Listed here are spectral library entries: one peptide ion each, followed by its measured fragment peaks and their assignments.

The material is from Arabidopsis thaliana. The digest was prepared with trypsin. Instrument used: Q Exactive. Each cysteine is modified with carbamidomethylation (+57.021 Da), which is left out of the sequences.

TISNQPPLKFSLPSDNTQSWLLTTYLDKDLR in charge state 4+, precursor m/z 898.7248
> 436.316/7
> 531.326/8 [y4]
> 544.275/6 [b5]
> 646.358/6 [y5]
> 756.051/24 [y19^3+]
> 759.442/8 [y6]
> 777.390/14
> 779.375/10
> 783.481/16
> 812.443/6 [y13^2+]
> 878.443/16
> 889.415/5
> 890.459/9
> 922.500/12 [y7]
> 977.504/12
> 981.510/5
> 991.519/8
> 1004.538/5
> 1011.191/9
> 1016.878/43 [y26^3+]
> 1023.549/16 [y8]
> 1085.055/13 [y18^2+]
> 1090.565/9
> 1112.604/10
> 1120.556/5
> 1120.581/17
> 1124.595/60 [y9]
> 1125.061/9 [y19-NH3^2+]
> 1126.583/41 [y29^3+]
> 1133.575/100 [y19^2+]
> 1195.645/7 [b11-H2O]
> 1213.651/7 [b11]
> 1233.626/8 [y21^2+]
> 1237.684/57 [y10]
> 1307.658/7
> 1326.739/13 [b12]
> 1350.773/35 [y11]
> 1536.843/30 [y12]
> 1623.871/31 [y13]
> 1978.953/13
How sure: 0.99

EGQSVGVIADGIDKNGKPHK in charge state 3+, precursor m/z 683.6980
> 366.149/12
> 381.225/11 [y3]
> 384.151/9 [b4-H2O]
> 437.215/5
> 465.209/5
> 483.217/3 [b5-H2O]
> 547.310/11 [y10^2+]
> 566.342/3 [y5]
> 604.823/6 [y11^2+]
> 616.003/3
> 631.333/5 [y12-H2O^2+]
> 632.838/2
> 640.346/18 [y12^2+]
> 680.384/4 [y6]
> 687.879/5 [y13-H2O^2+]
> 696.884/29 [y13^2+]
> 701.879/5
> 710.881/6
> 713.399/2
> 746.420/8 [y14^2+]
> 765.922/16 [y15-H2O^2+]
> 774.934/100 [y15^2+]
> 808.484/6 [y7]
> 815.461/3 [y16-H2O^2+]
> 824.466/19 [y16^2+]
> 858.978/6 [y17-H2O^2+]
> 867.985/35 [y17^2+]
> 923.507/13 [y8]
> 1012.538/2
> 1036.591/2 [y9]
> 1093.615/13 [y10]
> 1151.604/3
> 1168.637/11
> 1190.624/3 [y11-H2O]
> 1208.645/15 [y11]
> 1261.669/3 [y12-H2O]
> 1265.685/3
> 1279.682/21 [y12]
> 1354.733/5
> 1392.767/8 [y13]
How sure: 0.99

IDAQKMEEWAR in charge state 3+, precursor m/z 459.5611
> 432.237/19 [y3]
> 475.233/28 [y7^2+]
> 530.256/35 [y8-H2O^2+]
> 539.262/8 [y8^2+]
> 561.276/23 [y4]
> 572.303/12
> 574.783/27 [y9^2+]
> 623.283/21
> 632.294/58 [y10^2+]
> 690.324/48 [y5]
> 821.365/100 [y6]
> 949.460/68 [y7]
How sure: 0.99

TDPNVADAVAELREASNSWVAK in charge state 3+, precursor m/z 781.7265
> 367.234/15
> 438.249/11
> 466.308/12
> 497.233/3
> 527.247/4 [b5]
> 537.341/3
> 551.379/2
> 569.369/47
> 579.386/10
> 630.836/6 [y11^2+]
> 650.425/7
> 695.365/2 [y12^2+]
> 704.022/6
> 709.706/39 [y20^3+]
> 730.884/8 [y13^2+]
> 776.044/3 [precursor-NH3^3+]
> 791.409/1 [y7]
> 803.894/3
> 812.903/3
> 815.938/25 [y15^2+]
> 873.447/40 [y16^2+]
> 883.425/1 [b9]
> 891.443/4
> 899.964/1 [y17-H2O^2+]
> 908.968/100 [y17^2+]
> 958.501/41 [y18^2+]
> 991.491/2 [y9]
> 998.503/2
> 1007.006/4 [y19-NH3^2+]
> 1015.521/46 [y19^2+]
> 1021.005/6
> 1064.048/36 [y20^2+]
> 1243.607/6
> 1314.643/9
> 1413.711/4
> 1460.760/5 [y13]
> 1500.718/8
> 1599.783/11
How sure: 0.99

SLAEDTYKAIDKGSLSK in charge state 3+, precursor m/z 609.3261
> 619.385/10 [y6]
> 653.300/4
> 655.880/9 [y12^2+]
> 669.405/6
> 704.375/4 [y13-H2O^2+]
> 713.385/18 [y13^2+]
> 734.410/8 [y7]
> 768.901/9 [y14-H2O^2+]
> 777.907/25 [y14^2+]
> 804.430/12 [y15-H2O^2+]
> 813.422/100 [y15^2+]
> 847.490/7 [y8]
> 918.531/24 [y9]
> 1046.627/10 [y10]
How sure: 0.99